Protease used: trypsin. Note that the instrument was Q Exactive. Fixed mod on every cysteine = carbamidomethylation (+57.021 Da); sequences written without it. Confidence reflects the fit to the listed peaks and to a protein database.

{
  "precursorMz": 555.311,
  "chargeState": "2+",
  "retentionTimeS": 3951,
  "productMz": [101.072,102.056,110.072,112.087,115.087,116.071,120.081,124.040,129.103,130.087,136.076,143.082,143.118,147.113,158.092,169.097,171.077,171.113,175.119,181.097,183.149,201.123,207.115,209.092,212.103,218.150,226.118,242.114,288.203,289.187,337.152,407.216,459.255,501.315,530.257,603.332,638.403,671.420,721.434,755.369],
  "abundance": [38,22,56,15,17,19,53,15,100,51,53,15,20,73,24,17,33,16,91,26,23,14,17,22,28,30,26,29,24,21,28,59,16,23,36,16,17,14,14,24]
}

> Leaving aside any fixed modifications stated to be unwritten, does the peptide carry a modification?
Yes, record oxidation on M5.

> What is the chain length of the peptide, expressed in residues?
A total of 11 residues.

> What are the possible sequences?
GGPLM(+15.99)HVIAAK [very strong, 99%]

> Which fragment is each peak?
147.113 [y1], 218.150 [y2], 289.187 [y3], 638.403 [y6], 212.103 [b3], 129.103 [y1-18], 130.087 [y1-17], 201.123 [y2-17], 721.434 [y7-64], 110.072 [immonium H]

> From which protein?
Serine hydroxymethyltransferase 2 (glyA2, Q7WFD2), residues 259 to 269 (other genes whose proteins hold it: 1).

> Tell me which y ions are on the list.
y1, y2, y3 and y6.